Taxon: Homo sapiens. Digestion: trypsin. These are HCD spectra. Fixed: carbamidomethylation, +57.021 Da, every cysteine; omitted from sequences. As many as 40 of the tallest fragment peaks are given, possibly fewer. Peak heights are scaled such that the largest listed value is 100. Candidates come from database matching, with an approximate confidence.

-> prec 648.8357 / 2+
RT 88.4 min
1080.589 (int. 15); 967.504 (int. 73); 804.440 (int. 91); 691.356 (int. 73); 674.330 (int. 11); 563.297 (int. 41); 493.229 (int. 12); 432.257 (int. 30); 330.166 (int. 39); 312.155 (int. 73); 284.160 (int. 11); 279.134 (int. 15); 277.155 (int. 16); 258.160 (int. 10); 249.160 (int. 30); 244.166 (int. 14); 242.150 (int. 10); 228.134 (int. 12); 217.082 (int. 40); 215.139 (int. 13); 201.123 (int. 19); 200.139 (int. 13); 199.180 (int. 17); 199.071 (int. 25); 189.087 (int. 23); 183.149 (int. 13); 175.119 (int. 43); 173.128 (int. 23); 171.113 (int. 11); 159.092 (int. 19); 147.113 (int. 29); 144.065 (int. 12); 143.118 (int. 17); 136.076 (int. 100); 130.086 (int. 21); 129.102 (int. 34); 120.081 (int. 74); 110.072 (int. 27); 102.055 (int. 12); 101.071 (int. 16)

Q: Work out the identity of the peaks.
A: 175.119 = y1 +R, 432.257 = y4 +GSL, 563.297 = y5 +M, 691.356 = y6 +Q, 804.440 = y7 +L, 967.504 = y8 +Y, 1080.589 = y9 +L, 217.082 = b2 +N[Deamidated]T, 330.166 = b3 +L, 493.229 = b4 +Y, 674.330 = y6-NH3, 199.071 = b2-H2O, 312.155 = b3-H2O, 189.087 = a2, 173.128 = int. SL-CO, 201.123 = int. SL, 215.139 = int. TL, 242.150 = int. LQ, 249.160 = int. LY-CO, 277.155 = int. LY, 101.071 = imm Q, 136.076 = imm Y

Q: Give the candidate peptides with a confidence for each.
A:
1. N[Deamidated]TLYLQMGSLR: confident, 99%

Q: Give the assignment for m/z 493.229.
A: m/z 493.229, ion b4, the first 4 residues (NTLY), charge 1+.

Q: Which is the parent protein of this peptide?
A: Immunoglobulin heavy variable 3-64 (IGHV3-64, A0A075B6Q5), residues 97 to 107.